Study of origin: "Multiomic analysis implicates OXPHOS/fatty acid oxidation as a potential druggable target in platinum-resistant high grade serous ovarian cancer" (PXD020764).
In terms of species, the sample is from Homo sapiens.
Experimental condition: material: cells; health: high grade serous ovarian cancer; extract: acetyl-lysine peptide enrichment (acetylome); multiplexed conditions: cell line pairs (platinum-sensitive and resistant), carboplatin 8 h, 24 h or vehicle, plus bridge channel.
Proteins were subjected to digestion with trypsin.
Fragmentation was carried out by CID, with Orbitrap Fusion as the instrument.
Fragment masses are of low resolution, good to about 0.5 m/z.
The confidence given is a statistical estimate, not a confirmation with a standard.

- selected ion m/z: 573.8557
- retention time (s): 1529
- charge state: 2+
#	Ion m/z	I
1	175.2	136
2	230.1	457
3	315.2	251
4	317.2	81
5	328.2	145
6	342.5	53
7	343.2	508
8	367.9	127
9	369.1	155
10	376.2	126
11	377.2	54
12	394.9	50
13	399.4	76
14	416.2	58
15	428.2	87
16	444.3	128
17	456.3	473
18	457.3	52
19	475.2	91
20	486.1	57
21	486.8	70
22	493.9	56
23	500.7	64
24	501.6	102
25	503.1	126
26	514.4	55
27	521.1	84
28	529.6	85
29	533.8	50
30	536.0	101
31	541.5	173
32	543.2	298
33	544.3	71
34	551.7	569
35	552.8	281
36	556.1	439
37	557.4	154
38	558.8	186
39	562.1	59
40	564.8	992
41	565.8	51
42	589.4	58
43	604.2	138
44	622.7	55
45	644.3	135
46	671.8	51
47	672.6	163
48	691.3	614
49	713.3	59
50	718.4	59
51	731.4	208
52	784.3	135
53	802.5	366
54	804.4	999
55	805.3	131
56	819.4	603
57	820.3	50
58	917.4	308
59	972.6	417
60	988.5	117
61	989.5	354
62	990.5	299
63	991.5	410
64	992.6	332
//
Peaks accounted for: 175.2 [y1], 416.2 [y3], 503.1 [y4], 604.2 [y5], 691.3 [y6], 804.4 [y7], 343.2 [b1], 456.3 [b2], 543.2 [b3], 644.3 [b4], 731.4 [b5], 802.5 [b6], 972.6 [b7], 486.8 [b7 2+], 328.2 [y2-NH3], 713.3 [b5-H2O], 784.3 [b6-H2O], 315.2 [a1], 428.2 [a2], 564.8 [p-H2O 2+], 457.3 [b2 M+1], 544.3 [b3 M+1], 805.3 [y7 M+1]
Best candidate: (+229.16)-LLSTSAK(+42.01)R
Assignment confidence: 99%
Modified residues: a TMT 6/10/11-plex tag on the N-terminus and acetylation on K7 | Calculated mass: 1145.6971 Da | Precursor mass error: -0.2 ppm | Backbone bonds with an ion: 7 of 7 | Protein: Ubiquitin-conjugating enzyme E2 E1 (UBE2E1, P51965) | Neutral mass: 1145.697 Da | Stretches of unproven order: none